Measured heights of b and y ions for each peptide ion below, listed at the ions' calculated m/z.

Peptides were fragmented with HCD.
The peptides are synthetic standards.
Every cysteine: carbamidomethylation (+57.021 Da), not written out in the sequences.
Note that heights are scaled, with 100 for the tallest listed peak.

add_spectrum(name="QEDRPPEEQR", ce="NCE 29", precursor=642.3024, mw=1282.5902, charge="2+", ms2={
    175.119: (12, "y1"),
    303.178: (91, "y2"),
    378.188: (23, "y6^2"),
    432.220: (10, "y3"),
    456.238: (100, "y7^2"),
    513.752: (79, "y8^2"),
    529.237: (24, "b4"),
    755.368: (74, "y6"),
    981.427: (58, "b8"),
    1109.486: (9, "b9")
})

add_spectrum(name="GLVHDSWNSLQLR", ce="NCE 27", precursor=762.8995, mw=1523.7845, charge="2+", ms2={
    171.113: (7, "b2"),
    175.119: (6, "y1"),
    270.181: (3, "b3"),
    288.203: (5, "y2"),
    407.240: (18, "b4"),
    416.262: (6, "y3"),
    522.267: (16, "b5"),
    529.346: (3, "y4"),
    609.299: (7, "b6"),
    616.378: (6, "y5"),
    619.302: (6, "b11^2"),
    628.313: (100, "y10^2"),
    677.847: (27, "y11^2"),
    730.421: (13, "y6"),
    734.389: (2, "y12^2"),
    795.378: (3, "b7"),
    909.421: (3, "b8"),
    916.500: (11, "y7"),
    996.453: (2, "b9"),
    1003.532: (27, "y8"),
    1109.537: (2, "b10"),
    1118.559: (43, "y9"),
    1237.596: (3, "b11"),
    1255.618: (16, "y10"),
    1350.680: (2, "b12"),
    1354.686: (2, "y11")
})

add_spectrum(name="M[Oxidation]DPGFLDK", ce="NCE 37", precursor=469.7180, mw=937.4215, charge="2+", ms2={
    147.113: (90, "y1"),
    262.140: (79, "y2"),
    263.070: (43, "b2"),
    338.687: (24, "y6^2"),
    375.224: (47, "y3"),
    522.292: (24, "y4"),
    579.314: (43, "y5"),
    676.366: (100, "y6")
})

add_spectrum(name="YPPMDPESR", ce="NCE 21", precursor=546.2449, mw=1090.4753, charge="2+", ms2={
    261.123: (39, "b2"),
    262.151: (3, "y2"),
    416.187: (21, "y7^2"),
    464.713: (59, "y8^2"),
    488.246: (12, "y4"),
    603.273: (3, "y5"),
    604.244: (7, "b5"),
    734.314: (2, "y6"),
    830.339: (2, "b7"),
    831.367: (100, "y7"),
    928.419: (1, "y8")
})

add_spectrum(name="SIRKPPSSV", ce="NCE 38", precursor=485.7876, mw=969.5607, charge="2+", ms2={
    118.086: (22, "y1"),
    201.123: (24, "b2"),
    205.118: (33, "y2"),
    243.163: (4, "b4^2"),
    291.690: (97, "b5^2"),
    292.150: (4, "y3"),
    340.216: (25, "b6^2"),
    357.224: (51, "b3"),
    383.732: (44, "b7^2"),
    389.203: (22, "y4"),
    427.248: (34, "b8^2"),
    485.319: (100, "b4"),
    486.256: (40, "y5"),
    582.372: (35, "b5"),
    614.351: (8, "y6"),
    679.425: (8, "b6"),
    766.457: (9, "b7"),
    770.452: (17, "y7"),
    853.489: (8, "b8")
})

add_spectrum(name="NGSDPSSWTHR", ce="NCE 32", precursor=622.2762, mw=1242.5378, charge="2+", ms2={
    172.072: (17, "b2"),
    175.119: (12, "y1"),
    259.104: (6, "b3"),
    312.178: (6, "y2"),
    374.131: (14, "b4"),
    387.188: (1, "y6^2"),
    413.226: (12, "y3"),
    435.714: (48, "y7^2"),
    493.228: (7, "y8^2"),
    536.744: (3, "y9^2"),
    565.255: (8, "y10^2"),
    599.305: (9, "y4"),
    686.337: (13, "y5"),
    773.369: (17, "y6"),
    870.422: (100, "y7"),
    985.449: (18, "y8"),
    1072.481: (6, "y9"),
    1129.502: (2, "y10")
})

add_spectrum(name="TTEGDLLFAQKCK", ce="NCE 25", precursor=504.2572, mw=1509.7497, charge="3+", ms2={
    147.113: (6, "y1"),
    203.103: (23, "b2"),
    391.205: (8, "y6^2"),
    447.747: (4, "y7^2"),
    561.802: (4, "y9^2"),
    563.297: (7, "y4"),
    590.313: (39, "y10^2"),
    634.334: (13, "y5"),
    654.834: (100, "y11^2"),
    705.358: (35, "y12^2"),
    781.403: (11, "y6"),
    894.487: (4, "y7")
})

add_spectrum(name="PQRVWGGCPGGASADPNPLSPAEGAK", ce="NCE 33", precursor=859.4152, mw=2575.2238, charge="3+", ms2={
    147.113: (7, "y1"),
    218.150: (3, "y2"),
    226.119: (16, "b2"),
    275.171: (15, "y3"),
    382.220: (13, "b3"),
    404.214: (11, "y4"),
    435.240: (22, "y9^2"),
    471.224: (7, "b8^2"),
    475.251: (6, "y5"),
    481.288: (12, "b4"),
    540.788: (10, "y11^2"),
    548.261: (4, "b10^2"),
    572.304: (87, "y6"),
    576.772: (12, "b11^2"),
    598.301: (11, "y12^2"),
    612.291: (7, "b12^2"),
    655.807: (3, "b13^2"),
    659.336: (62, "y7"),
    667.367: (15, "b5"),
    724.389: (10, "b6"),
    741.365: (4, "y16^2"),
    748.839: (10, "b15^2"),
    772.420: (10, "y8"),
    781.410: (13, "b7"),
    797.365: (4, "b16^2"),
    854.386: (4, "b17^2"),
    869.473: (100, "y9"),
    941.441: (31, "b8"),
    983.516: (9, "y10"),
    1080.568: (51, "y11"),
    1095.515: (8, "b10"),
    1152.537: (8, "b11"),
    1195.595: (18, "y12"),
    1223.574: (6, "b12"),
    1266.632: (5, "y13"),
    1353.664: (9, "y14"),
    1381.643: (6, "b14"),
    1496.670: (29, "b15")
})

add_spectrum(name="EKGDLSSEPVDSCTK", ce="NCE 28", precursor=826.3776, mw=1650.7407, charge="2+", ms2={
    147.113: (5, "y1"),
    248.160: (9, "y2"),
    258.145: (7, "b2"),
    315.166: (5, "b3"),
    408.191: (8, "y3"),
    430.193: (17, "b4"),
    495.223: (45, "y4"),
    543.277: (13, "b5"),
    610.250: (17, "y5"),
    630.309: (7, "b6"),
    709.319: (3, "y6"),
    717.341: (7, "b7"),
    761.856: (22, "y14^2"),
    806.371: (100, "y7"),
    846.384: (30, "b8"),
    935.414: (16, "y8"),
    1022.446: (36, "y9"),
    1042.505: (6, "b10"),
    1109.478: (57, "y10"),
    1157.532: (17, "b11"),
    1222.562: (21, "y11"),
    1244.564: (1, "b12"),
    1337.589: (7, "y12"),
    1394.610: (37, "y13"),
    1404.595: (2, "b13"),
    1505.642: (1, "b14")
})

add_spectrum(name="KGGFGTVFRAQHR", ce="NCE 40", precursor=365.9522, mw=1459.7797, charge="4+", ms2={
    156.593: (2, "y2^2"),
    175.119: (100, "y1"),
    186.124: (6, "b2"),
    243.145: (20, "b3"),
    256.140: (1, "y4^2"),
    305.175: (1, "y7^3"),
    312.178: (15, "y2"),
    334.191: (11, "y5^2"),
    390.214: (15, "b4"),
    407.725: (77, "y6^2"),
    440.236: (9, "y3"),
    447.235: (9, "b5"),
    457.259: (32, "y7^2"),
    507.783: (4, "y8^2"),
    511.274: (28, "y4"),
    511.283: (28, "b10^2"),
    536.294: (5, "y9^2"),
    548.283: (3, "b6"),
    609.828: (1, "y10^2")
})

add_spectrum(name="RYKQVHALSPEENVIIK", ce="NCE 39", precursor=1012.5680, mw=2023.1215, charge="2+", ms2={
    147.113: (29, "y1"),
    260.197: (27, "y2"),
    320.172: (4, "b2"),
    373.281: (9, "y3"),
    448.267: (6, "b3"),
    472.349: (5, "y4"),
    498.791: (24, "b8^2"),
    542.307: (43, "b9^2"),
    576.325: (11, "b4"),
    590.833: (9, "b10^2"),
    655.354: (37, "b11^2"),
    675.394: (19, "b5"),
    719.875: (46, "b12^2"),
    776.897: (100, "b13^2"),
    812.453: (40, "b6"),
    826.431: (22, "b14^2"),
    883.490: (33, "b7"),
    996.574: (50, "b8"),
    1083.606: (46, "b9"),
    1309.701: (7, "b11"),
    1438.744: (5, "b12"),
    1552.787: (10, "b13")
})

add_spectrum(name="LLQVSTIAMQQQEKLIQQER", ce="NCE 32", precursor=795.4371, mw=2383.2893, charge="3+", ms2={
    175.119: (10, "y1"),
    227.175: (22, "b2"),
    304.162: (7, "y2"),
    355.234: (48, "b3"),
    432.220: (10, "y3"),
    650.354: (8, "y10^2"),
    673.363: (17, "y5"),
    714.384: (43, "y11^2"),
    779.904: (31, "y12^2"),
    786.447: (26, "y6"),
    815.422: (57, "y13^2"),
    871.965: (21, "y14^2"),
    914.542: (15, "y7"),
    922.488: (26, "y15^2"),
    966.004: (100, "y16^2"),
    1015.539: (48, "y17^2"),
    1043.584: (14, "y8"),
    1079.568: (19, "y18^2"),
    1171.643: (21, "y9"),
    1299.702: (15, "y10"),
    1427.760: (15, "y11"),
    1629.838: (9, "y13")
})

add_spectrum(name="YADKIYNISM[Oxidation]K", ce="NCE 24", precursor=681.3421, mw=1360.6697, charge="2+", ms2={
    147.113: (16, "y1"),
    235.108: (20, "b2"),
    294.148: (22, "y2"),
    350.135: (24, "b3"),
    381.180: (44, "y3"),
    478.230: (40, "b4"),
    494.264: (13, "y4"),
    506.778: (25, "y8^2"),
    534.772: (3, "b9^2"),
    564.292: (66, "y9^2"),
    591.314: (62, "b5"),
    599.810: (34, "y10^2"),
    608.307: (31, "y5"),
    754.377: (24, "b6"),
    771.371: (100, "y6"),
    868.420: (11, "b7"),
    884.455: (63, "y7"),
    981.504: (29, "b8"),
    1012.550: (12, "y8"),
    1068.536: (12, "b9"),
    1127.577: (19, "y9"),
    1215.571: (13, "b10")
})